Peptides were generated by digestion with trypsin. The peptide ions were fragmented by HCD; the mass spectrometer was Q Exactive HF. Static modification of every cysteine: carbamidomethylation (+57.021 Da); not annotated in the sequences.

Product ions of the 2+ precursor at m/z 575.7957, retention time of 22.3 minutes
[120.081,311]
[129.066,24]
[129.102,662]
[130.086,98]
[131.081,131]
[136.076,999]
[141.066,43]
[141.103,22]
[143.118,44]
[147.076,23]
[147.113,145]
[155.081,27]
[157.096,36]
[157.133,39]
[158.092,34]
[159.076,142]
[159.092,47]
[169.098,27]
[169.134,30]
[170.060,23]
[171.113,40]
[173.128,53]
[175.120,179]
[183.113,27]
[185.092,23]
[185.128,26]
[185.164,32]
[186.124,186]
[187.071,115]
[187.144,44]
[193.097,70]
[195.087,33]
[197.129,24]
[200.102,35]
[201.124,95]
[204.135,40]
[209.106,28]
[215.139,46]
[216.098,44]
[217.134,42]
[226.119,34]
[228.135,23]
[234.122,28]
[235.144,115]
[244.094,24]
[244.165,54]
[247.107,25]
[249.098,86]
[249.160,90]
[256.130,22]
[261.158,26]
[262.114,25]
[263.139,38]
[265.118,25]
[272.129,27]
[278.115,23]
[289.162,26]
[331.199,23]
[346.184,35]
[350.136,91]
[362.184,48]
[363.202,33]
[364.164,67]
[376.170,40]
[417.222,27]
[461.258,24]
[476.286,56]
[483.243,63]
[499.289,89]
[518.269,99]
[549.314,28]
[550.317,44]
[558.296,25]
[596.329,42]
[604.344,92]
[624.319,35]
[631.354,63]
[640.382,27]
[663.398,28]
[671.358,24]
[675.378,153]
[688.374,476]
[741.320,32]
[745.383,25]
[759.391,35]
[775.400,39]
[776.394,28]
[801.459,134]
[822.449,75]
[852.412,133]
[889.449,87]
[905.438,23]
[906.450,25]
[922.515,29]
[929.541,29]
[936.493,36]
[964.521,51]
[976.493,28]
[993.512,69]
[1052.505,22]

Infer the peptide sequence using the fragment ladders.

The precursor appears at m/z 575.7957 with charge 2+; its neutral mass is 1149.577 Da.

y ladder, starting at 19.018 for water plus a proton, read from the C-terminus:
y1 175.120: +156.102 = R
y2 289.162: +114.042 = N
y3 417.222: +128.060 = Q
y4 518.269: +101.047 = T
y5 631.354: +113.085 = L/I
y6 688.374: +57.020 = G
y7 801.459: +113.085 = L/I
y8 964.521: +163.062 = Y
Subtracting the last y ion from MH+: 186.06 = a gap that fits W, or A + D, or E + G (order open)

With a proton (1.007) as the starting point, the b ladder from the N-terminus reads:
b? 187.071: +186.064 = a gap that fits W, or A + D, or E + G (order open)
b? 350.136: +163.065 = Y

That gives [gap 186.064]YLGLTQNR; these steps do not settle the rest. I and L are not distinguished.

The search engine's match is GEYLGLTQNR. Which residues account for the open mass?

The gap of 186.064 is GE, calculated 186.064.
Total: 1149.578 Da calculated, 1149.577 Da from the precursor.

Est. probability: 0.99
Assigned peaks:
175.120 → y1 +R
289.162 → y2 +N
417.222 → y3 +Q
518.269 → y4 +T
631.354 → y5 +L
688.374 → y6 +G
801.459 → y7 +L
964.521 → y8 +Y
187.071 → b2 +GE
350.136 → b3 +Y
158.092 → y1-NH3
159.076 → a2
136.076 → immonium Y
Likely also present: SAGNFAQLTSR (2+, m/z 576.29): b3 216.098, y3 363.202, y4 476.286, y5 604.344, y6 675.378, y7 822.449, y8 936.493, y9 993.512